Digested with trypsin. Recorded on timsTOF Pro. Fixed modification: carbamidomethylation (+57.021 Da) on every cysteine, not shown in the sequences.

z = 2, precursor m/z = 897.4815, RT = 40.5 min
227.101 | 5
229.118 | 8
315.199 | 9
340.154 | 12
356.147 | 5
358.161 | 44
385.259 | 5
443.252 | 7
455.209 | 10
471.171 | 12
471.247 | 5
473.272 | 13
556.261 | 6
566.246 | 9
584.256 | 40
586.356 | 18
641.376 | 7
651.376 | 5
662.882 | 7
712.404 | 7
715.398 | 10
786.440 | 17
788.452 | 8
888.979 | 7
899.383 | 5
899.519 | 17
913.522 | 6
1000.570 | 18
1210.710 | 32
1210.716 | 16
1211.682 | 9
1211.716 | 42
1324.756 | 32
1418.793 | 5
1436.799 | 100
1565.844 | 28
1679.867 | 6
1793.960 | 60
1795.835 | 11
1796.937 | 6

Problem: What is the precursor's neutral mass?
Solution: Taking the proton mass 1.00728 off the m/z and then multiplying by 2 gives 1792.948 Da.

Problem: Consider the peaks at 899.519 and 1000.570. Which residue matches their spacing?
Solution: The spacing comes out at 101.051. That corresponds to threonine (T), residue mass 101.048.

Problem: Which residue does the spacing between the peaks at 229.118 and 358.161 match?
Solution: The residue matching the gap of 129.043 is glutamate (E), residue mass 129.043.

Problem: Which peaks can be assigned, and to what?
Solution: 315.199 [y3 +PAK] | 473.272 [y5 +GT] | 586.356 [y6 +L] | 715.398 [y7 +E] | 786.440 [y8 +A] | 899.519 [y9 +I] | 1000.570 [y10 +T] | 1210.710 [y12 +PL] | 1436.799 [y14 +PE] | 1565.844 [y15 +E] | 229.118 [b2 +ID] | 358.161 [b3 +E] | 455.209 [b4 +P] | 584.256 [b5 +E] | 1418.793 [y14-H2O] | 340.154 [b3-H2O] | 566.246 [b5-H2O] | 556.261 [a5] | 1793.960 [precursor] | 227.101 [int. EP] | 356.147 [int. EPE] | 471.171 [int. DEPE] | 651.376 [int. PEPLTI] | 1211.716 [y12 iso1]

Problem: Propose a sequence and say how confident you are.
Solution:
- IDEPEPLTIAELGTPAK, almost certain, 99%

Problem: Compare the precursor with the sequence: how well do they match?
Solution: Taking 897.4802 as the calculated m/z, the error equals +1.4 ppm.

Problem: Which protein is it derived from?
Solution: 23S rRNA Gm2251 methyltransferase (CCNA_01297, A0A0H3C674), residues 107 to 123.

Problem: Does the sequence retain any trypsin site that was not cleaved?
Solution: No.

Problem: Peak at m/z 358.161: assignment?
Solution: m/z 358.161 is labelled b3, which refers to the first 3 residues (IDE), charge 1+.